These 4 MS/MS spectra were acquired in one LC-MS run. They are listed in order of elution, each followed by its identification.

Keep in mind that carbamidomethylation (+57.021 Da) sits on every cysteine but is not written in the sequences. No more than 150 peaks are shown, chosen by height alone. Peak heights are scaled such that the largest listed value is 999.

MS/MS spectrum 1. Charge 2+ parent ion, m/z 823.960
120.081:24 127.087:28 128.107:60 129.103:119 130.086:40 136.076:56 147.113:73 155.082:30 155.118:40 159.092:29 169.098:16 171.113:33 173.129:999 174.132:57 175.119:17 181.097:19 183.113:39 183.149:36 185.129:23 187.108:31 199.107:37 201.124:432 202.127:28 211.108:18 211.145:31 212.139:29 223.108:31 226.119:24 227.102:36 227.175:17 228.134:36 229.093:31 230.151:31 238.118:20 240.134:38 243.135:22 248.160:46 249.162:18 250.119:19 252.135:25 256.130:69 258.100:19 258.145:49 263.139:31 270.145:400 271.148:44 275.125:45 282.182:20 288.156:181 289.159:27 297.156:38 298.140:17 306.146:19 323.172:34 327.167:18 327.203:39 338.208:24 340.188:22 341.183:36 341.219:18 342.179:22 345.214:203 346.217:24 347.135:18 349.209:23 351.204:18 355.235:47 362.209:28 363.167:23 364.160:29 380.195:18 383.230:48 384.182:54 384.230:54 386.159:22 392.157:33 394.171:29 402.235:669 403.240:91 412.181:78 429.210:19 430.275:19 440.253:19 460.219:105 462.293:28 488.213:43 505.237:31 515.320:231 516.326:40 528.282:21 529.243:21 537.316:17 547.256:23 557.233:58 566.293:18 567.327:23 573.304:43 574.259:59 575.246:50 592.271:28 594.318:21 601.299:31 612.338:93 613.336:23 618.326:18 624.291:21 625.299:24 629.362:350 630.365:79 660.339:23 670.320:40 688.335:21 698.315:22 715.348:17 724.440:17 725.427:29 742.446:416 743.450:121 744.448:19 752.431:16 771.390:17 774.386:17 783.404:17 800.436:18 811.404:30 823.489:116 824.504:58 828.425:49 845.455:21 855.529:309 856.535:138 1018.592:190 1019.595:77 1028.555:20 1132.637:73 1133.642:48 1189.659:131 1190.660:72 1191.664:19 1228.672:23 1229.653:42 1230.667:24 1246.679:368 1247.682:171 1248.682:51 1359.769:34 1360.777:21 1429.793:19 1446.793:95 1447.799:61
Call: TVSLGGNYLLNIGPTK - 0.99
Theoretical neutral mass: 1645.9039 Da; Cleavages seen: 14 of 15; Species: Homo sapiens; Observed mass: 1645.905 Da
Explained peaks: 127.087 int GP-CO; 129.103 y1-H2O; 130.086 y1-NH3; 136.076 imm. Y; 147.113 y1; 155.082 int GP; 169.098 int VS-H2O; 171.113 int LG; 173.129 a2; 174.132 a2 M+1; 181.097 int PT-H2O; 183.113 b2-H2O; 187.108 int VS; 199.107 int PT; 201.124 b2; 202.127 b2 M+1; 227.175 int LL; 228.134 int LN; 229.093 int GGN; 230.151 y2-H2O; 238.118 int GPT-H2O; 240.134 int SLG-H2O; 248.160 y2; 249.162 y2 M+1; 256.130 int GPT; 258.145 int SLG; 270.145 b3-H2O; 271.148 b3-H2O M+1; 288.156 b3; 289.159 b3 M+1; 327.203 y3-H2O; 341.219 int LLN; 342.179 int LGGN; 345.214 y3; 346.217 y3 M+1; 383.230 b4-H2O; 392.157 int GGNY; 402.235 y4; 403.240 y4 M+1; 440.253 b5-H2O; 515.320 y5; 516.326 y5 M+1; 612.338 y6-NH3; 613.336 y6-NH3 M+1; 629.362 y6; 630.365 y6 M+1; 724.440 y7-H2O; 725.427 y7-NH3; 742.446 y7; 743.450 y7 M+1; 744.448 y7 M+2; 774.386 b8-H2O; 855.529 y8; 856.535 y8 M+1; 1018.592 y9; 1019.595 y9 M+1; 1132.637 y10; 1133.642 y10 M+1; 1189.659 y11; 1190.660 y11 M+1; 1191.664 y11 M+2; 1229.653 y12-NH3; 1230.667 y12-NH3 M+1; 1246.679 y12; 1247.682 y12 M+1; 1248.682 y12 M+2; 1359.769 y13; 1360.777 y13 M+1; 1446.793 y14; 1447.799 y14 M+1

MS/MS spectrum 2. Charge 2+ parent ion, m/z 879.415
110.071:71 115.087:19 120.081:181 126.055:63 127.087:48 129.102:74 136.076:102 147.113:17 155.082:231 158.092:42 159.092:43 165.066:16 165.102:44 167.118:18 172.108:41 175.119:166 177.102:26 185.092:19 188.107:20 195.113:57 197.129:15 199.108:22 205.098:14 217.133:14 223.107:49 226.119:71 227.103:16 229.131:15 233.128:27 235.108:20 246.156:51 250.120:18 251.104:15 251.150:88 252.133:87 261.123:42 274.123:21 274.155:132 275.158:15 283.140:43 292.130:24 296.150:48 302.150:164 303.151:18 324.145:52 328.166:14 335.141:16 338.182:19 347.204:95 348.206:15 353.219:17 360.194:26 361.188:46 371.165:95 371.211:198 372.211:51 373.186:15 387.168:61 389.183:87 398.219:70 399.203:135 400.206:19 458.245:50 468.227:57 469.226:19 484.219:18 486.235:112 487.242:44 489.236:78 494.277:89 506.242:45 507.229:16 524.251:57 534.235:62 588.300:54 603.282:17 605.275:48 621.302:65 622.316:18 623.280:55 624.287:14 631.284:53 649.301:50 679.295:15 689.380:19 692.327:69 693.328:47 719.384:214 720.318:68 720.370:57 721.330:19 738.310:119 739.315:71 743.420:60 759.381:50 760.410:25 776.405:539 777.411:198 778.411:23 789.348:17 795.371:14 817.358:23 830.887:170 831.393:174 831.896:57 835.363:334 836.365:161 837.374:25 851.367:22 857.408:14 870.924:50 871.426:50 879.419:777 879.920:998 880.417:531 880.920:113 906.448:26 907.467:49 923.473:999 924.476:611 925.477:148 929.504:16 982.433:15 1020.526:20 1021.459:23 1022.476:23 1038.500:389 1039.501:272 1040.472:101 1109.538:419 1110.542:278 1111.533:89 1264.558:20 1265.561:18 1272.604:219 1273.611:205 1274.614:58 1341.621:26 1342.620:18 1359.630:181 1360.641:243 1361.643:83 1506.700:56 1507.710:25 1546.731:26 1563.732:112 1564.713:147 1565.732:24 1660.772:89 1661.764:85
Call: PPGFSYADFGPQFTAR - 0.99
Theoretical neutral mass: 1756.8209 Da; Cleavages seen: 14 of 15; Species: Homo sapiens; Observed mass: 1756.815 Da
Explained peaks: 120.081 imm. F; 127.087 int PG-CO; 136.076 imm. Y; 155.082 int PG; 158.092 y1-NH3; 167.118 a2; 175.119 y1; 177.102 b2-H2O; 195.113 b2; 205.098 int GF; 223.107 int SY-CO; 226.119 int PQ; 229.131 y2-NH3; 235.108 int FS; 246.156 y2; 251.104 int SY; 252.133 b3; 283.140 int GPQ; 292.130 int GFS; 302.150 int PGF; 303.151 int PGF M+1; 347.204 y3; 348.206 y3 M+1; 371.211 a4; 372.211 a4 M+1; 373.186 int PQF; 389.183 int PGFS; 399.203 b4; 400.206 b4 M+1; 468.227 b5-H2O; 469.226 b5-H2O M+1; 486.235 b5; 487.242 b5 M+1; 494.277 y4; 621.302 a6; 623.280 int PGFSYA; 624.287 int PGFSYA M+1; 631.284 b6-H2O; 649.301 b6; 719.384 y6; 759.381 y7-NH3; 776.405 y7; 777.411 y7 M+1; 778.411 y7 M+2; 817.358 b8-H2O; 830.887 y15++; 831.393 y15++ M+1; 831.896 y15++ M+2; 835.363 b8; 836.365 b8 M+1; 837.374 b8 M+2; 879.419 parent++; 879.920 parent++ M+1; 880.417 parent++ M+2; 880.920 parent++ M+3; 906.448 y8-NH3; 923.473 y8; 924.476 y8 M+1; 925.477 y8 M+2; 982.433 b9; 1038.500 y9; 1039.501 y9 M+1; 1109.538 y10; 1110.542 y10 M+1; 1264.558 b12; 1265.561 b12 M+1; 1272.604 y11; 1273.611 y11 M+1; 1274.614 y11 M+2; 1341.621 y12-H2O; 1342.620 y12-H2O M+1; 1359.630 y12; 1360.641 y12 M+1; 1361.643 y12 M+2; 1506.700 y13; 1507.710 y13 M+1; 1563.732 y14; 1660.772 y15; 1661.764 y15 M+1

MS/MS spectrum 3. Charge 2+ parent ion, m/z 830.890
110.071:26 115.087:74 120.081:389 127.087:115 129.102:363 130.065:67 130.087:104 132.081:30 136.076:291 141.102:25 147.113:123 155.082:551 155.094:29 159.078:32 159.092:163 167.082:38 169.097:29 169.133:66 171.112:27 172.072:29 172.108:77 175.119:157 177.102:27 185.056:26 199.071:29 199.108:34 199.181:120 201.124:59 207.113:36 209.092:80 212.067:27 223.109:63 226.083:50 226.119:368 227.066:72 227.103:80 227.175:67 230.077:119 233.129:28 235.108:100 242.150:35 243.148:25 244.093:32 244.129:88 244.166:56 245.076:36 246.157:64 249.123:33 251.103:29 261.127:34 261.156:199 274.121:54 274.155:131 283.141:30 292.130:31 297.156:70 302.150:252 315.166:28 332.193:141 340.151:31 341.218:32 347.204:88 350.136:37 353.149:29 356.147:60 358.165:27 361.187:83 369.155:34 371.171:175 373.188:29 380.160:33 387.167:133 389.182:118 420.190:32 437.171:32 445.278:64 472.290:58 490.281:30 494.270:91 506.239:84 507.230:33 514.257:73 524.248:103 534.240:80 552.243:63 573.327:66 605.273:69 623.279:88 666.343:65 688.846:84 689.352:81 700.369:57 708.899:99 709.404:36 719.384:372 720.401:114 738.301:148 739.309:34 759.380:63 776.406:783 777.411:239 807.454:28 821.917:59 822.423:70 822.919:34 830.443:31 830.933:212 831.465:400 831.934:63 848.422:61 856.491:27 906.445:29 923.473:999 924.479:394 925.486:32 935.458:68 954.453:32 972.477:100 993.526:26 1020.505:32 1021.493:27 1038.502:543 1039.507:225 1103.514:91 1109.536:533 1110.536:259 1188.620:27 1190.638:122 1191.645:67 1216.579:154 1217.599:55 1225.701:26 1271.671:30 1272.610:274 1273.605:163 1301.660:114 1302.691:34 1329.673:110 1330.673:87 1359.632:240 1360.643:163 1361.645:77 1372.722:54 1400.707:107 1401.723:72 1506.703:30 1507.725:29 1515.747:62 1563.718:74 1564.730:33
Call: PGFSYADFGPQFTAR - 0.99
Theoretical neutral mass: 1659.7682 Da; Cleavages seen: 13 of 14; Species: Homo sapiens; Observed mass: 1659.765 Da
Explained peaks: 120.081 imm. F; 127.087 a2; 136.076 imm. Y; 155.082 b2; 175.119 y1; 207.113 int FS-CO; 223.109 int SY-CO; 226.119 int PQ; 235.108 int FS; 246.157 y2; 249.123 int FT; 251.103 int SY; 274.121 int GFS-H2O; 274.155 a3; 283.141 int GPQ; 292.130 int GFS; 302.150 b3; 347.204 y3; 350.136 int YAD; 361.187 a4; 371.171 b4-H2O; 373.188 int PQF; 389.182 b4; 494.270 y4; 524.248 a5; 534.240 b5-H2O; 552.243 b5; 605.273 b6-H2O; 623.279 b6; 719.384 y6; 738.301 b7; 739.309 b7 M+1; 759.380 y7-NH3; 776.406 y7; 777.411 y7 M+1; 906.445 y8-NH3; 923.473 y8; 924.479 y8 M+1; 925.486 y8 M+2; 1038.502 y9; 1039.507 y9 M+1; 1109.536 y10; 1110.536 y10 M+1; 1272.610 y11; 1273.605 y11 M+1; 1359.632 y12; 1360.643 y12 M+1; 1361.645 y12 M+2; 1506.703 y13; 1563.718 y14; 1564.730 y14 M+1

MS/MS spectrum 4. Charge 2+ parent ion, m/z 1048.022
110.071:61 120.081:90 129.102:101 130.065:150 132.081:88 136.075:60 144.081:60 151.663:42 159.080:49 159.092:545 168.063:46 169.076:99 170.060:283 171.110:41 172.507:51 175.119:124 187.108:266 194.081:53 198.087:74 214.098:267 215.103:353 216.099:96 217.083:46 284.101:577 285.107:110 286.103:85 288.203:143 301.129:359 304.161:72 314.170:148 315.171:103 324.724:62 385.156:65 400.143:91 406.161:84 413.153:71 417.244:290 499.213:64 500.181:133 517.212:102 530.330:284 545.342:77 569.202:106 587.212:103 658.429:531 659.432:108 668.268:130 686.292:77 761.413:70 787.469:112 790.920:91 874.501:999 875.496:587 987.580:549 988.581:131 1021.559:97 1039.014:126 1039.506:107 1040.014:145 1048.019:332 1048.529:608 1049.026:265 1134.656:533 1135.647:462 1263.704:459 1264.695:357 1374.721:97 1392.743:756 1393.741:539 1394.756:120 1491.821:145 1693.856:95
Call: WNTDSVEEFLSEKLERI - 0.99
Theoretical neutral mass: 2094.0269 Da; Cleavages seen: 14 of 16; Species: Homo sapiens; Observed mass: 2094.029 Da
Explained peaks: 120.081 imm. F; 159.092 imm. W; 187.108 int SV; 198.087 int NT-H2O; 216.099 int NT; 217.083 int TD; 284.101 b2-NH3; 285.107 b2-NH3 M+1; 288.203 y2; 301.129 b2; 385.156 b3-NH3; 406.161 int EEF; 417.244 y3; 500.181 b4-NH3; 517.212 b4; 530.330 y4; 587.212 b5-NH3; 658.429 y5; 659.432 y5 M+1; 686.292 b6-NH3; 787.469 y6; 874.501 y7; 987.580 y8; 988.581 y8 M+1; 1039.014 parent-H2O++; 1048.019 parent++; 1048.529 parent++ M+1; 1049.026 parent++ M+2; 1134.656 y9; 1263.704 y10; 1374.721 y11-H2O; 1392.743 y11; 1393.741 y11 M+1; 1394.756 y11 M+2; 1491.821 y12; 1693.856 y14

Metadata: Biological source: Homo sapiens. Fragmentation was done with HCD.